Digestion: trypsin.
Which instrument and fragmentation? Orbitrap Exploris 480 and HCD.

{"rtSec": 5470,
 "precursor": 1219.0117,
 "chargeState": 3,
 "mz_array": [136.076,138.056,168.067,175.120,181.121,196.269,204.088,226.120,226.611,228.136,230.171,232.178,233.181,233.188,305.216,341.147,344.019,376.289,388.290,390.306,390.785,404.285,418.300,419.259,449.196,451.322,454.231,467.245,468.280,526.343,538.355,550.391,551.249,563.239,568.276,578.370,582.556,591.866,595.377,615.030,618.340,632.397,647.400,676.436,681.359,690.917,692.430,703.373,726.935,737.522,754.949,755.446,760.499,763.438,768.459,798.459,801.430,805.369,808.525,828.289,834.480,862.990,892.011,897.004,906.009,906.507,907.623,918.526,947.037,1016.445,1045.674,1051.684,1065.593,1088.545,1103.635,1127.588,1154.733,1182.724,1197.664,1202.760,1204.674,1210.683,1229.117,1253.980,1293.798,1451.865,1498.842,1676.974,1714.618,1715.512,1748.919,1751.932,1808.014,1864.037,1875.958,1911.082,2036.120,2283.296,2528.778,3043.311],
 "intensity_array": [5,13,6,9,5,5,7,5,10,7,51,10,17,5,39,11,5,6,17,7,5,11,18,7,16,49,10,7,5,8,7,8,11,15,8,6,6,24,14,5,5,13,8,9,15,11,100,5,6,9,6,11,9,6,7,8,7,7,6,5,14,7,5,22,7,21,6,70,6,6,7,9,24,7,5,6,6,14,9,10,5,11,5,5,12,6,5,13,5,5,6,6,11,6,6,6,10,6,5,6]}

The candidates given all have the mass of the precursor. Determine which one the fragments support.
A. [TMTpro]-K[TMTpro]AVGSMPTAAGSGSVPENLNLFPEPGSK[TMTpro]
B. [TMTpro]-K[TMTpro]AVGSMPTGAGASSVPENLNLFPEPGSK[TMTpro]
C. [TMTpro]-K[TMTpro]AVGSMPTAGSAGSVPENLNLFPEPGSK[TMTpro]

Best fit: C

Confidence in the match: confident
Annotation:
| m/z | ion |
|---|---|
| 228.136 | int. AVG |
| 305.216 | whole tag |
| 341.147 | int. PEN |
| 451.322 | y(1) |
| 454.231 | int. PENL |
| 526.343 | b(5)²⁺ |
| 538.355 | y(2) |
| 568.276 | int. PENLN |
| 591.866 | b(6)²⁺ |
| 595.377 | y(3) |
| 681.359 | int. PENLNL |
| 690.917 | b(8)²⁺ |
| 692.430 | y(4) |
| 737.522 | b(1) |
| 754.949 | b(10)²⁺ |
| 798.459 | b(11)²⁺ |
| 897.004 | b(14)-H2O²⁺ |
| 906.009 | b(14)²⁺ |
| 907.623 | b(3) |
| 918.526 | y(6) |
| 947.037 | b(15)-NH3²⁺ |
| 1051.684 | b(5) |
| 1065.593 | y(7) |
| 1154.733 | a(6) |
| 1182.724 | b(6) |
| 1451.865 | b(9) |